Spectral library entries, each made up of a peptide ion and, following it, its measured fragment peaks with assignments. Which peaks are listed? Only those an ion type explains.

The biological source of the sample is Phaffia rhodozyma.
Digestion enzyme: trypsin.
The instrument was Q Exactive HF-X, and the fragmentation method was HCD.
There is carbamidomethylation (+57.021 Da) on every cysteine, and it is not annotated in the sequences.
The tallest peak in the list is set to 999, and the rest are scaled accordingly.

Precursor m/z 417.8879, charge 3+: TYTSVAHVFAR
110.071 : 165 [imm H]
120.081 : 181 [imm F]
136.076 : 413 [imm Y]
175.119 : 380 [y1]
189.087 : 100 [int TS]
209.103 : 73 [int AH]
237.123 : 999 [a2]
265.119 : 78 [b2]
308.172 : 74 [int VAH]
315.179 : 225 [y5^2+]
350.698 : 152 [y6^2+]
393.224 : 222 [y3]
400.230 : 82 [y7^2+]
443.748 : 126 [y8^2+]
492.292 : 346 [y4]
494.271 : 198 [y9^2+]
629.351 : 283 [y5]
700.388 : 322 [y6]
799.456 : 70 [y7]
886.490 : 63 [y8]
Conf.: 99%

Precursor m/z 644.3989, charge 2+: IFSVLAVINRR
120.081 : 486 [imm F]
175.119 : 945 [y1]
233.165 : 999 [a2]
261.160 : 694 [b2]
330.181 : 516 [b3-H2O]
348.191 : 550 [b3]
419.265 : 143 [a4]
421.272 : 152 [y7^2+]
428.235 : 153 [y3-NH3]
429.250 : 413 [b4-H2O]
447.260 : 211 [b4]
470.807 : 170 [y8^2+]
514.322 : 481 [y9^2+]
541.320 : 331 [y4-NH3]
558.347 : 156 [y4]
587.856 : 548 [y10^2+]
635.393 : 403 [prec-H2O^2+]
640.388 : 362 [y5-NH3]
657.415 : 248 [y5]
711.426 : 708 [y6-NH3]
728.451 : 410 [y6]
824.510 : 557 [y7-NH3]
841.536 : 334 [y7]
1010.610 : 658 [y9-NH3]
1027.639 : 349 [y9]
1113.679 : 240 [b10]
1157.678 : 147 [y10-NH3]
Conf.: 99%

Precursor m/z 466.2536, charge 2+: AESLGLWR
159.091 : 160 [imm W]
173.092 : 761 [a2]
175.119 : 300 [y1]
201.087 : 465 [b2]
270.108 : 168 [b3-H2O]
288.118 : 116 [b3]
344.172 : 110 [y2-NH3]
361.197 : 127 [y2]
474.283 : 109 [y3]
531.304 : 739 [y4]
644.386 : 155 [y5]
731.419 : 999 [y6]
Conf.: 99%

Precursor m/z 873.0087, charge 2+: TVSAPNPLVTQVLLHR
173.128 : 635 [a2]
175.119 : 230 [y1]
184.108 : 132 [int PN-CO]
201.123 : 658 [b2]
211.144 : 93 [int PL]
212.103 : 730 [int PN]
270.145 : 451 [b3-H2O]
288.155 : 295 [b3]
309.156 : 83 [int PNP]
310.212 : 95 [int PLV]
312.177 : 270 [y2]
341.182 : 414 [b4-H2O]
359.192 : 94 [b4]
422.239 : 152 [int PNPL]
425.261 : 238 [y3]
521.308 : 110 [int PNPLV]
538.346 : 220 [y4]
588.366 : 704 [y10^2+]
637.416 : 118 [y5]
645.388 : 84 [y11^2+]
685.402 : 83 [y12-NH3^2+]
693.914 : 647 [y12^2+]
694.415 : 660 [y12^2+ 13C]
729.433 : 102 [y13^2+]
729.934 : 123 [y13^2+ 13C]
765.474 : 168 [y6]
866.520 : 786 [y7]
965.590 : 421 [y8]
1078.675 : 126 [y9]
1175.726 : 999 [y10]
1289.769 : 170 [y11]
1386.822 : 950 [y12]
1544.892 : 143 [y14]
Conf.: 99%